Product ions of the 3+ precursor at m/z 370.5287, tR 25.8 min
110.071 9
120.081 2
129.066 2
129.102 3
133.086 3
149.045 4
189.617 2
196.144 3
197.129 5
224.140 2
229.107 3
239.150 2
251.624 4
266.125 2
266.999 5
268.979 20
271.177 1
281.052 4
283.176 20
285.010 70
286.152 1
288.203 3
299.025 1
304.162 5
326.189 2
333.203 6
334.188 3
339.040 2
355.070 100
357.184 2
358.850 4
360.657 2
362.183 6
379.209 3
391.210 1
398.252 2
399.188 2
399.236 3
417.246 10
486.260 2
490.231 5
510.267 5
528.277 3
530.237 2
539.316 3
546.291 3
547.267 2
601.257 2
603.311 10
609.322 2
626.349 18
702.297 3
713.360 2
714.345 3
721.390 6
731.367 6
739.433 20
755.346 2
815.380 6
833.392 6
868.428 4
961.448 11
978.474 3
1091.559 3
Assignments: 288.20 (y2); 417.25 (y3); 546.29 (y4); 603.31 (y5); 731.37 (y6); 868.43 (y7); 379.21 (b3); 978.47 (b8); 271.18 (y2-NH3); 399.24 (y3-H2O); 528.28 (y4-H2O); 713.36 (y6-H2O); 714.35 (y6-NH3); 357.18 (y6-H2O^2); 224.14 (b2-H2O); 362.18 (b3-NH3); 547.27 (b5-NH3); 961.45 (b8-NH3); 110.07 (H immonium)
Proposed peptide: QIHQGEERL (99%)
Modifications: none | Share of listed intensity explained: 19% | Cleavages seen: 7 of 8 | Source protein: Structural maintenance of chromosomes protein 6 (SMC6, Q96SB8) | Protein's organism: Homo sapiens | Neutral mass: 1108.564 Da | Order taken from the database: Q1-I2

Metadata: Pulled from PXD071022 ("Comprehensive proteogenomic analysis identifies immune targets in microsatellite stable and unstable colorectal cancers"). Species sampled: Homo sapiens. Experimental condition: material: primary tumor tissue (colon); clinical group: gastrointestinal stromal tumor; extract: HLA class I peptides (W6/32 immunoprecipitation). No protease was added before measurement. Measurements were performed with Orbitrap Ascend as the instrument.